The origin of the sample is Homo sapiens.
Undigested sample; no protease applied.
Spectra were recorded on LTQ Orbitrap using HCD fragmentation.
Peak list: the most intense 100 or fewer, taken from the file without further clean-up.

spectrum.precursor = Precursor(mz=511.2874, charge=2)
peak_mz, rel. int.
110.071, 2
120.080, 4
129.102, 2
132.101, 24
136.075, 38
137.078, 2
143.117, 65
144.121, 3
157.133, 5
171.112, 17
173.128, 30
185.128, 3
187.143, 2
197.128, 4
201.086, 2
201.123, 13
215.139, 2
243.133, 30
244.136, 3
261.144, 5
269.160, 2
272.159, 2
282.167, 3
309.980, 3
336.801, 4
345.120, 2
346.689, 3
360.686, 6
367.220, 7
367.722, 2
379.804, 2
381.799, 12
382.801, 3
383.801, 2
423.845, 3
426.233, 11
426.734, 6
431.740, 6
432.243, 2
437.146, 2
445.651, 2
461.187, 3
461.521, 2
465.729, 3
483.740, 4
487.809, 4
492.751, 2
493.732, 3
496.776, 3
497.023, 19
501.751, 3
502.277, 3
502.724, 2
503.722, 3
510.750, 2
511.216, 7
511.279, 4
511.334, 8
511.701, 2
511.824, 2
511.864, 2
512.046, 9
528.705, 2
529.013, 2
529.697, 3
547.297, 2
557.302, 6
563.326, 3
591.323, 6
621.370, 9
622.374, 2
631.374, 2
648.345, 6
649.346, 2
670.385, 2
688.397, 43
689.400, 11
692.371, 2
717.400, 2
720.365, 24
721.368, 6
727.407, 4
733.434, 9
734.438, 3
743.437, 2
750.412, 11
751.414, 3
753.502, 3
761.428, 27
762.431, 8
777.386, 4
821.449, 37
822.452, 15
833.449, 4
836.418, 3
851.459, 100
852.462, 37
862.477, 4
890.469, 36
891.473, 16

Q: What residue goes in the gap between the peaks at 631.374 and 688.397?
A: The difference is 57.023, which corresponds to glycine (G), residue mass 57.021.

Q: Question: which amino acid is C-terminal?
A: L/I (leucine or isoleucine).

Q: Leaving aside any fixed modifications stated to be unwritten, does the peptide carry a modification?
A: Negative.

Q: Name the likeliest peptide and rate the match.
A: GLYGRTIEL (confidence 99%)

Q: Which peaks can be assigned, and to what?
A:
* 132.101 = y1
* 136.075 = immonium Y
* 137.078 = immonium Y iso1
* 143.117 = a2
* 144.121 = a2 iso1
* 171.112 = b2
* 187.143 = int TI-CO
* 197.128 = int TI-H2O
* 215.139 = int TI
* 243.133 = y2-H2O
* 244.136 = y2-H2O iso1
* 261.144 = y2
* 426.233 = y7 2+
* 426.734 = y7 2+ iso1
* 502.277 = parent-H2O 2+
* 547.297 = b5
* 631.374 = y5
* 648.345 = b6
* 649.346 = b6 iso1
* 670.385 = y6-H2O
* 688.397 = y6
* 689.400 = y6 iso1
* 733.434 = a7
* 734.438 = a7 iso1
* 761.428 = b7
* 762.431 = b7 iso1
* 833.449 = y7-H2O
* 851.459 = y7
* 852.462 = y7 iso1
* 862.477 = a8
* 890.469 = b8
* 891.473 = b8 iso1
Another precursor seems to contribute: SLAEGRLYL [z=2] - b2 201.123, b3 272.159, y5 621.370, b7 727.407, y6 750.412, y7 821.449